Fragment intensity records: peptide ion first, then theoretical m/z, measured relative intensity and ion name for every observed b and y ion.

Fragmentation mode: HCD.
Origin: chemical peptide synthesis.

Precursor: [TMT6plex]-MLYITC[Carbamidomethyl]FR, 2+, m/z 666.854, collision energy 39
175.119 <79%> = y1 / 322.187 <21%> = y2 / 361.211 <100%> = b1 / 474.295 <71%> = b2 / 482.218 <12%> = y3 / 583.266 <18%> = y4 / 637.358 <96%> = b3 / 696.350 <19%> = y5 / 750.442 <43%> = b4 / 851.490 <22%> = b5 /
859.413 <33%> = y6 / 972.497 <40%> = y7 / 1011.520 <9%> = b6

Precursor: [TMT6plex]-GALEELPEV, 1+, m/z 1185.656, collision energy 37
287.192 <13%> = b1 / 344.182 <7%> = y3 / 358.229 <35%> = b2 / 471.313 <29%> = b3 / 600.355 <73%> = b4 / 729.398 <100%> = b5 / 842.482 <17%> = b6 / 1068.578 <2%> = b8

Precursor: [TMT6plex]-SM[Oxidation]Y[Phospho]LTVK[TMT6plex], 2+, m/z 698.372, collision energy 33
317.202 <43%> = b1 / 376.276 <100%> = y1 / 464.238 <8%> = b2 / 475.344 <25%> = y2 / 576.392 <28%> = y3 / 689.476 <16%> = y4 / 707.267 <7%> = b3 / 820.351 <6%> = b4 / 921.399 <6%> = b5 / 932.506 <10%> = y5 /
1020.467 <11%> = b6 / 1079.541 <5%> = y6

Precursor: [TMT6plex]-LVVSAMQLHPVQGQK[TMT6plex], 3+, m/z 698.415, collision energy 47
343.254 <87%> = b1 / 376.276 <77%> = y1 / 442.323 <91%> = b2 / 504.334 <10%> = y2 / 541.391 <55%> = b3 / 561.356 <45%> = y3 / 628.423 <74%> = b4 / 689.414 <24%> = y4 / 699.460 <100%> = b5 / 788.483 <9%> = y5 /
830.501 <39%> = b6 / 885.536 <17%> = y6 / 958.559 <27%> = b7

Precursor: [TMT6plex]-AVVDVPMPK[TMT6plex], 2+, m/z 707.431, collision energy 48
301.207 <100%> = b1 / 376.276 <26%> = y1 / 400.276 <55%> = b2 / 473.328 <90%> = y2 / 499.344 <17%> = b3 / 604.369 <5%> = y3 / 614.371 <90%> = b4 / 701.422 <9%> = y4 / 713.440 <6%> = b5 / 800.490 <1%> = y5 /
810.492 <2%> = b6

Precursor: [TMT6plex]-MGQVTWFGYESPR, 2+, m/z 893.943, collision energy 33
175.119 <39%> = y1 / 272.172 <41%> = y2 / 359.204 <100%> = y3 / 361.211 <75%> = b1 / 418.232 <35%> = b2 / 488.246 <10%> = y4 / 546.291 <96%> = b3 / 645.359 <63%> = b4 / 651.310 <8%> = y5 / 708.331 <32%> = y6 /
746.407 <65%> = b5 / 855.400 <33%> = y7 / 932.486 <43%> = b6 / 1041.479 <29%> = y8 / 1079.555 <25%> = b7 / 1136.576 <23%> = b8 / 1142.526 <45%> = y9 / 1241.595 <21%> = y10 / 1299.639 <11%> = b9 / 1369.654 <9%> = y11 /
1426.675 <45%> = y12 / 1428.682 <27%> = b10 / 1515.714 <11%> = b11 / 1612.767 <7%> = b12

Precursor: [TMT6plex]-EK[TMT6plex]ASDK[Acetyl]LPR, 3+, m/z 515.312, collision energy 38
175.119 <14%> = y1 / 272.172 <12%> = y2 / 358.739 <9%> = b2++ / 359.213 <7%> = b1 / 385.256 <4%> = y3 / 394.258 <4%> = b3++ / 437.774 <3%> = b4++ / 495.287 <100%> = b5++ / 555.361 <55%> = y4 / 580.340 <69%> = b6++ /
593.361 <16%> = y8++ / 636.882 <38%> = b7++ / 670.388 <4%> = y5 / 685.408 <8%> = b8++ / 757.420 <5%> = y6 / 828.457 <5%> = y7 / 989.567 <1%> = b5

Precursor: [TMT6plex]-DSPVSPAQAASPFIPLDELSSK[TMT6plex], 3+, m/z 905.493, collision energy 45
345.197 <24%> = b1 / 376.276 <26%> = y1 / 432.229 <31%> = b2 / 463.308 <20%> = y2 / 529.282 <7%> = b3 / 550.340 <34%> = y3 / 628.350 <57%> = b4 / 663.424 <14%> = y4 / 715.382 <100%> = b5 / 792.466 <10%> = y5 /
883.472 <22%> = b7 / 907.493 <8%> = y6 / 1011.531 <19%> = b8 / 1020.577 <5%> = y7 / 1082.568 <10%> = b9 / 1117.630 <31%> = y8 / 1153.605 <9%> = b10 / 1240.637 <6%> = b11

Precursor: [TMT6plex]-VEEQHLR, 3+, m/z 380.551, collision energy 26
175.119 <48%> = y1 / 213.135 <41%> = y3++ / 277.164 <6%> = y4++ / 288.203 <78%> = y2 / 329.239 <32%> = b1 / 425.262 <95%> = y3 / 426.724 <21%> = b5++ / 458.281 <81%> = b2 / 553.320 <18%> = y4 / 587.324 <100%> = b3 /
715.382 <41%> = b4

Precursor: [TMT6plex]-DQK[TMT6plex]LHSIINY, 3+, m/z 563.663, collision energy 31
182.081 <12%> = y1 / 296.124 <20%> = y2 / 345.197 <5%> = b1 / 409.208 <3%> = y3 / 415.760 <7%> = b3++ / 472.302 <43%> = b4++ / 540.832 <54%> = b5++ / 584.348 <100%> = b6++ / 640.890 <77%> = b7++ / 697.432 <45%> = b8++ /
754.453 <30%> = b9++

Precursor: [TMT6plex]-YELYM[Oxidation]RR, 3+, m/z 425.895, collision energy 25
166.114 <6%> = y2++ / 175.119 <35%> = y1 / 239.631 <2%> = y3++ / 321.163 <3%> = y4++ / 331.220 <3%> = y2 / 377.705 <65%> = y5++ / 393.234 <17%> = b1 / 442.226 <2%> = y6++ / 478.255 <3%> = y3 / 522.276 <100%> = b2 /
551.284 <16%> = b6++ / 635.360 <50%> = b3 / 641.319 <1%> = y4 / 798.424 <7%> = b4

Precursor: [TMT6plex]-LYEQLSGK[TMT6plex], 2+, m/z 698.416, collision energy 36
343.254 <100%> = b1 / 376.276 <22%> = y1 / 433.297 <47%> = y2 / 506.318 <45%> = b2 / 520.329 <88%> = y3 / 633.413 <52%> = y4 / 635.360 <68%> = b3 / 761.472 <46%> = y5 / 763.419 <70%> = b4 / 876.503 <43%> = b5 /
890.514 <43%> = y6 / 963.535 <24%> = b6 / 1020.556 <7%> = b7 / 1053.578 <81%> = y7

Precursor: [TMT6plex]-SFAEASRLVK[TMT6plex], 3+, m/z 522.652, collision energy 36
238.176 <1%> = y2++ / 317.202 <18%> = b1 / 372.768 <4%> = y4++ / 376.276 <87%> = y1 / 416.284 <3%> = y5++ / 451.803 <100%> = y6++ / 464.271 <19%> = b2 / 475.344 <69%> = y2 / 489.764 <39%> = b7++ / 516.324 <5%> = y7++ /
535.308 <34%> = b3 / 546.306 <9%> = b8++ / 551.843 <10%> = y8++ / 588.428 <65%> = y3 / 595.840 <12%> = b9++ / 625.377 <22%> = y9++ / 664.350 <89%> = b4 / 735.387 <34%> = b5 / 822.419 <13%> = b6 / 1031.641 <2%> = y7 /
1102.678 <2%> = y8